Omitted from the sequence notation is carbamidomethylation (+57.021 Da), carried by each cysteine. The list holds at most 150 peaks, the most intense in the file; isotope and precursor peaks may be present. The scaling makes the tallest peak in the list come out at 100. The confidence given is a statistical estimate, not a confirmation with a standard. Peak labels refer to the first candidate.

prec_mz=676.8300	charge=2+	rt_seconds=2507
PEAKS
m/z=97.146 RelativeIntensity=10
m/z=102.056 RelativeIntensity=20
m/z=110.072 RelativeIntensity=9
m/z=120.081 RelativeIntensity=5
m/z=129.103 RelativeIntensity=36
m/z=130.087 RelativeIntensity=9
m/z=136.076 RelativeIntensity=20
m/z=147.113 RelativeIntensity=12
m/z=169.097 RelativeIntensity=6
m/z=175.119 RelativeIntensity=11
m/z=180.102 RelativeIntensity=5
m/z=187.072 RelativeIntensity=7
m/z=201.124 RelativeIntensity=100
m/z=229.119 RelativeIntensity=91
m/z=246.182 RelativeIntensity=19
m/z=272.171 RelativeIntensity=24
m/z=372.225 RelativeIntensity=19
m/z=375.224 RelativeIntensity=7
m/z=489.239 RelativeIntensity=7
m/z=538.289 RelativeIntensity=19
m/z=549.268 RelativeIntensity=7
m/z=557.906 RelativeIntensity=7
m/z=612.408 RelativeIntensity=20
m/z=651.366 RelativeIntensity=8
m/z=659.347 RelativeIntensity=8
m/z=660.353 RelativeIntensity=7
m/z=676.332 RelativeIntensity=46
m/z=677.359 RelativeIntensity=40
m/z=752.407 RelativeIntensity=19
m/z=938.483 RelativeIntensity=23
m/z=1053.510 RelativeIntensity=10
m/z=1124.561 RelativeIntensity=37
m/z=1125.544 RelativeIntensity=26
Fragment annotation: y1 +K at 147.113, y2 +V at 246.182, y3 +E at 375.224, y4 +Y at 538.289, y5 +I at 651.366, y8 +GET at 938.483, y9 +D at 1053.510, b2 +VE at 229.119, y1-H2O at 129.103, y1-NH3 at 130.087, a2 at 201.124, int AD at 187.072, imm. E at 102.056, imm. Y at 136.076
First choice: VEADGETIYEVK [99%]
PTMs: none; Elemental formula: C59H93N13O23; Calculated mass: 1351.6507 Da; Mass error: -3.9 ppm; Share of listed intensity explained: 55%; Cleavages seen: 8 of 11; From protein: 3-hydroxyacyl-[acyl-carrier-protein] dehydratase FabA (Pden_1649, A1B2K2); Protein's organism: Paracoccus denitrificans; Observed mass: 1351.645 Da; Order not shown by the fragments: V1-E2, G5-T7

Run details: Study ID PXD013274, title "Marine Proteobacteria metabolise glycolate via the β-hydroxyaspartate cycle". The origin of the sample is Paracoccus denitrificans PD1222. Sample details: strain: PD1222; material: cells; time: mid-exponential phase; extract: SDS lysate, tryptic peptides (SP3). Peptides were generated by digestion with trypsin. MS/MS acquired on Q Exactive.